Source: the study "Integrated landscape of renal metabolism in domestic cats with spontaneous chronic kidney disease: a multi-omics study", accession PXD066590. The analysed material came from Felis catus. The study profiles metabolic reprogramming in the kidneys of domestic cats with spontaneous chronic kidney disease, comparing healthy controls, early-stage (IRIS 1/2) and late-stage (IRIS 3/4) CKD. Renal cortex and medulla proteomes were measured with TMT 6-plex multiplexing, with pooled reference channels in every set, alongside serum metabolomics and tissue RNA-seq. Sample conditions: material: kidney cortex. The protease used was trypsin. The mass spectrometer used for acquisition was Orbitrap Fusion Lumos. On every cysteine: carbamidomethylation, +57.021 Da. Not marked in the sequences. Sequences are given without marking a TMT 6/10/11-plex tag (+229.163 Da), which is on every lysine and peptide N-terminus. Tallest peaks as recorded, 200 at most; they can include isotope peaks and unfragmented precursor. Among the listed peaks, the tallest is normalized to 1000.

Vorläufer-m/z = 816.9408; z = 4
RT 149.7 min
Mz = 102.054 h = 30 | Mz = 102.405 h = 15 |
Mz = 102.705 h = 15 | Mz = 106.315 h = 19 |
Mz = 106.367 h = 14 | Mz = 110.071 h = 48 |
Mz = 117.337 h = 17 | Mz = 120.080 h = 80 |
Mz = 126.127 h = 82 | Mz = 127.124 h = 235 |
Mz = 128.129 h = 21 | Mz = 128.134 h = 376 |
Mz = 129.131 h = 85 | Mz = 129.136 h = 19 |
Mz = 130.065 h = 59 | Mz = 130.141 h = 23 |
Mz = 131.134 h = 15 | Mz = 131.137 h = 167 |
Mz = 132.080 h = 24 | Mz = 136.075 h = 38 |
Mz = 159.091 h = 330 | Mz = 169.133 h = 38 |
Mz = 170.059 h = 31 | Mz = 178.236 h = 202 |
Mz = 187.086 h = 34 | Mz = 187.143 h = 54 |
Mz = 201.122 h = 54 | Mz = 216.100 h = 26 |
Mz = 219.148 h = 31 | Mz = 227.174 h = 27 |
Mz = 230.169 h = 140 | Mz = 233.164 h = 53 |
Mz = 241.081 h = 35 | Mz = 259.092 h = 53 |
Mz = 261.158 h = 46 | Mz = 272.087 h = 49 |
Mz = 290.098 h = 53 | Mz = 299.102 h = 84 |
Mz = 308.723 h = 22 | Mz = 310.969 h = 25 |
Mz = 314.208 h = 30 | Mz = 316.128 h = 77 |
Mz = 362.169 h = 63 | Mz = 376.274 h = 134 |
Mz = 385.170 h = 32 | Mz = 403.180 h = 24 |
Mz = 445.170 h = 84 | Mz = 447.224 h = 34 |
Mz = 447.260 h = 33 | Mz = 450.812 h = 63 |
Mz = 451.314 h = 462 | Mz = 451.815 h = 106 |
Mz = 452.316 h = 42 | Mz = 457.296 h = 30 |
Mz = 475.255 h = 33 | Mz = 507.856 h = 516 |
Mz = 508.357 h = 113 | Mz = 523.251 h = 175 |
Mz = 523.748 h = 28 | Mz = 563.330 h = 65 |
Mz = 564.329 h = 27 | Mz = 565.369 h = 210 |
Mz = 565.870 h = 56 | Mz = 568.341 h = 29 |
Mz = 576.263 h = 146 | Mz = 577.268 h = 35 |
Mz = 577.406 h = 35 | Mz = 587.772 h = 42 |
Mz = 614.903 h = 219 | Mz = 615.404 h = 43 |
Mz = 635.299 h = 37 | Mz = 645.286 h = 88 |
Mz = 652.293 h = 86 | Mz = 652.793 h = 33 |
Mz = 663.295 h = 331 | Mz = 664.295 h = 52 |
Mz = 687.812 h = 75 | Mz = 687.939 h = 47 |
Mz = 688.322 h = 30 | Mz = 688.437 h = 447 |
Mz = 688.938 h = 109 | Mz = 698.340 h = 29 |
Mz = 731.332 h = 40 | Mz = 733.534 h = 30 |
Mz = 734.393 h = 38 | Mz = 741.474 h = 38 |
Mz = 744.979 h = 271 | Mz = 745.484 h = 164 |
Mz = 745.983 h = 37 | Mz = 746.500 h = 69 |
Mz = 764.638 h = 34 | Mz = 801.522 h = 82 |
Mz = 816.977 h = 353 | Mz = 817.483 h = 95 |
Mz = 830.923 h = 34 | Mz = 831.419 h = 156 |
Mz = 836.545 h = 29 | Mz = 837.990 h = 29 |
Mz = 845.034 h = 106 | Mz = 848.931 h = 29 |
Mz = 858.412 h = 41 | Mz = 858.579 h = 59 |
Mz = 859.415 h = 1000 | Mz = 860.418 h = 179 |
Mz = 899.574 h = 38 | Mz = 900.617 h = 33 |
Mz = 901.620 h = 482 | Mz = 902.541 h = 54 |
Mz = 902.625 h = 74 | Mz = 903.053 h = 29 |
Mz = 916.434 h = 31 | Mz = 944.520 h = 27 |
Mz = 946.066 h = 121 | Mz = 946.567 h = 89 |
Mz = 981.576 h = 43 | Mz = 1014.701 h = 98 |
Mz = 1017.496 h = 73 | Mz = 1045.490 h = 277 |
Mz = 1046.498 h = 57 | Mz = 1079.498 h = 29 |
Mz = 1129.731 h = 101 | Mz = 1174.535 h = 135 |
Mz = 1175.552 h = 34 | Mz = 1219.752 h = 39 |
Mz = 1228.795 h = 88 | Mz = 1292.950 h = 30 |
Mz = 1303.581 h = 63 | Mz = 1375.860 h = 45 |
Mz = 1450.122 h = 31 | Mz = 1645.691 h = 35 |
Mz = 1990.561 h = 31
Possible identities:
- CGESPVWEEASDSLLFVDIPAKK: 99%
PTMs: only the fixed ones | Elemental formula: C139[13C]12H237N30[15N]3O44S | Monoisotopic mass: 3263.7357 Da | Error: -0.5 ppm | Intensity explained: 76% | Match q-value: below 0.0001 | Protein: Regucalcin (RGN, A0ABI7W8U4) | Residues: 102-124 | Order not shown by the fragments: C1-G2, P5-V6, P20-A21
What each peak is: 102.054 imm E, 120.080 imm F, 126.127 reporter ion, 127.124 reporter ion, 128.129 reporter ion, 128.134 reporter ion, 129.131 reporter ion, 129.136 reporter ion, 130.141 reporter ion, 131.134 reporter ion, 131.137 reporter ion, 159.091 imm W, 201.122 int SL, 227.174 int LL, 230.169 whole tag, 233.164 int LF-CO, 241.081 int EE-H2O, 259.092 int EE, 261.158 int LF, 272.087 int SDS-H2O, 290.098 int SDS, 314.208 int SLL, 316.128 int WE, 362.169 int FVD, 376.274 y_1, 403.180 int SDSL, 445.170 int WEE, 447.224 b_2, 451.314 y_4++, 451.815 y_4++ isotope, 452.316 y_4++ 2nd isotope, 475.255 int LFVD, 507.856 y_5++, 508.357 y_5++ isotope, 565.369 y_6++, 565.870 y_6++ isotope, 576.263 b_3, 577.268 b_3 isotope, 614.903 y_7++, 615.404 y_7++ isotope, 635.299 a_4, 645.286 b_4-H2O, 663.295 b_4, 664.295 b_4 isotope, 688.437 y_8++, 688.938 y_8++ isotope, 733.534 y_2, 744.979 y_9++, 745.484 y_9++ isotope, 745.983 y_9++ 2nd isotope, 801.522 y_10++, 831.419 a_6, 845.034 y_11++, 859.415 b_6, 860.418 b_6 isotope, 901.620 y_4, 902.541 y_12++, 902.625 y_4 isotope, 946.066 y_13++, 946.567 y_13++ isotope, 981.576 y_14++, 1014.701 y_5, 1017.496 a_7, 1045.490 b_7, 1046.498 b_7 isotope, 1129.731 y_6, 1174.535 b_8, 1228.795 y_7, 1303.581 b_9, 1375.860 y_8, 1645.691 b_13-H2O